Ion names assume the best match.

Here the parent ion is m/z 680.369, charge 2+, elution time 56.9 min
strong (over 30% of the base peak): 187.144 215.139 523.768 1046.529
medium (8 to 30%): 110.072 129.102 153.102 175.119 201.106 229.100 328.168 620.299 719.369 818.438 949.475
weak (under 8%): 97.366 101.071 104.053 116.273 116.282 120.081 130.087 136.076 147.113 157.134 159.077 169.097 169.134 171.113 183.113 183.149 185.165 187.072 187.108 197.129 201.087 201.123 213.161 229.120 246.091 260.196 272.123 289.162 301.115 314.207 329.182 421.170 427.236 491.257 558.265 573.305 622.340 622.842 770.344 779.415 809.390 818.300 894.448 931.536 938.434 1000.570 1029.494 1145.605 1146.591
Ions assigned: y1 = 175.119, y4 = 491.257, y5 = 620.299, y6 = 719.369, y7 = 818.438, y8 = 949.475, y9 = 1046.529, y9^2 = 523.768, y10 = 1145.605, y10^2 = 573.305, b2 = 215.139, b3 = 314.207, y9-NH3 = 1029.494, b2-H2O = 197.129, a2 = 187.144, internal-LV-CO = 185.165, internal-PM-CO = 201.106, internal-VE-CO = 201.123, internal-LV = 213.161, internal-PM = 229.100, internal-VE = 229.120, internal-VPM = 328.168, internal-VPMV = 427.236, immonium Q = 101.071, immonium M = 104.053
Sequence: TLVPMVVEQTSR (confidence 0.99)
Backbone bonds with an ion: 8 of 11; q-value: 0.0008; Protein: ATP-dependent Clp protease proteolytic subunit (clpP, A1B1H6); Protein positions: 11-22; Organism: Paracoccus denitrificans

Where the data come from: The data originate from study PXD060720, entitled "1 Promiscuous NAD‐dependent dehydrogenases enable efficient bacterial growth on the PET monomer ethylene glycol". The sample analysed here came from Paracoccus denitrificans SD1. Recorded for this sample: material: cells. For digestion, trypsin was used. Data were collected with HCD fragmentation on Orbitrap Exploris 480.